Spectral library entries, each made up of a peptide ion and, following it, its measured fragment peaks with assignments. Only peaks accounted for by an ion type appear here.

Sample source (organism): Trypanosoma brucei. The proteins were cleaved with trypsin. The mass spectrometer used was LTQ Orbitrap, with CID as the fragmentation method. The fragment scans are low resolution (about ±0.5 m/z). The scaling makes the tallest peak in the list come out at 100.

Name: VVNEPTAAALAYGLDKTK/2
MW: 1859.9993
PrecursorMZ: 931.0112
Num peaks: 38
358.31 3 y3-H2O
376.31 4 y3
442.29 5 b4
643.36 2 y6-H2O
661.43 18 y6
693.32 3 b7-H2O
710.53 41 y14^2+
765.91 13 y15-H2O^2+
775.05 11 y15^2+
782.31 5 b8
806.37 5 y7-H2O
824.40 29 y7
832.08 59 y16^2+
836.37 3 b9-NH3
853.40 5 b9
877.43 3 y8-H2O
881.60 12 y17^2+
895.50 27 y8
896.49 7 y8 iso1
1008.57 21 y9
1037.54 6 b11
1079.57 34 y10
1080.53 7 y10 iso1
1150.54 31 y11
1151.59 8 y11 iso1
1172.60 3 a12
1183.52 3 b12-NH3
1200.50 6 b12
1221.69 13 y12
1222.81 3 y12 iso1
1322.76 7 y13
1370.58 2 b14
1419.72 100 y14
1420.82 40 y14 iso1
1548.77 5 y15
1549.95 4 y15 iso1
1662.82 6 y16
1663.86 3 y16 iso1
Estimated confidence: 99%